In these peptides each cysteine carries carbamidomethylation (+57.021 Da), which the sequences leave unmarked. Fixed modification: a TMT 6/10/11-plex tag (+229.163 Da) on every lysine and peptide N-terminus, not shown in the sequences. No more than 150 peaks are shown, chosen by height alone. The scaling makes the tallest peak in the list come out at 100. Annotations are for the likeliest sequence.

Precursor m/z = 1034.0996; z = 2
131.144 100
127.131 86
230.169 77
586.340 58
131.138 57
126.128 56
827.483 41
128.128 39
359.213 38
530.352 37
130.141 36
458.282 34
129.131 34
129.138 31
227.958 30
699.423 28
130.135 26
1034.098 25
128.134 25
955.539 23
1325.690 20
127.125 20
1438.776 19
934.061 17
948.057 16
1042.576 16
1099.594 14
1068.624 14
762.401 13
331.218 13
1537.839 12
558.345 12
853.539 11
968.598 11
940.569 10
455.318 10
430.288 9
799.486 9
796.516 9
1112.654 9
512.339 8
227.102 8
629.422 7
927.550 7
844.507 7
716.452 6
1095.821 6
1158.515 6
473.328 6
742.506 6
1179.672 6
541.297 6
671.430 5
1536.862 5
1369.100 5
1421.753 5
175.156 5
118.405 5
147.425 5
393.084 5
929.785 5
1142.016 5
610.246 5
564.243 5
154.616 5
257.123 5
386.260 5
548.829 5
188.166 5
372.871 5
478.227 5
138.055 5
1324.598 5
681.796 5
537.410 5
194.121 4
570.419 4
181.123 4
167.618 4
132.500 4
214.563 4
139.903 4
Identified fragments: 530.35 is y3; 629.42 is y4; 742.51 is y5; 968.60 is y7; 1112.65 is y9; 359.21 is b1; 458.28 is b2; 586.34 is b3; 699.42 is b4; 827.48 is b5; 955.54 is b6; 1042.58 is b7; 1099.59 is b8; 1325.69 is b10; 1438.78 is b11; 1537.84 is b12; 948.06 is b13²⁺; 512.34 is y3-H2O; 853.54 is y6-H2O; 1421.75 is b11-NH3; 331.22 is a1; 430.29 is a2; 558.35 is a3; 671.43 is a4; 799.49 is a5; 927.55 is a6; 1034.10 is p²⁺; 227.10 is internal PE; 257.12 is internal QQ; 455.32 is internal KP; 570.42 is internal LVK; 796.52 is internal PELVK; 230.17 is intact tag; 126.13 is tag reporter; 127.13 is tag reporter; 127.13 is tag reporter; 128.13 is tag reporter; 128.13 is tag reporter; 129.13 is tag reporter; 129.14 is tag reporter; 130.14 is tag reporter; 130.14 is tag reporter; 131.14 is tag reporter; 131.14 is tag reporter
Putative peptide: EVQLQQSGPELVKPG
Confidence: 0.99
Mods: only the fixed ones
Formula: C86[13C]8H157N21[15N]2O28
Bonds covered: 12 of 14
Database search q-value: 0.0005
Termini: one end was not made by the enzyme
Order not fixed by the main ion series: P9-E10, P14-G15

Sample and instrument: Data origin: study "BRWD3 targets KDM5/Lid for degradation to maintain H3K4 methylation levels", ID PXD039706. Origin (species): Drosophila melanogaster. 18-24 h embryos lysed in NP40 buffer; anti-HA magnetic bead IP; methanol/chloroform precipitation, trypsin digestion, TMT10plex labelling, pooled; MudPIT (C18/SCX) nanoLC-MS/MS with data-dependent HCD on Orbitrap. Experimental condition: material: embryos; time: 18-24 h after egg laying; extract: anti-HA immunoprecipitation; mixed conditions: BRWD3-HA IP and Oregon-R control IP, 3 replicates each. Digest: trypsin. Acquired on Orbitrap Fusion with HCD.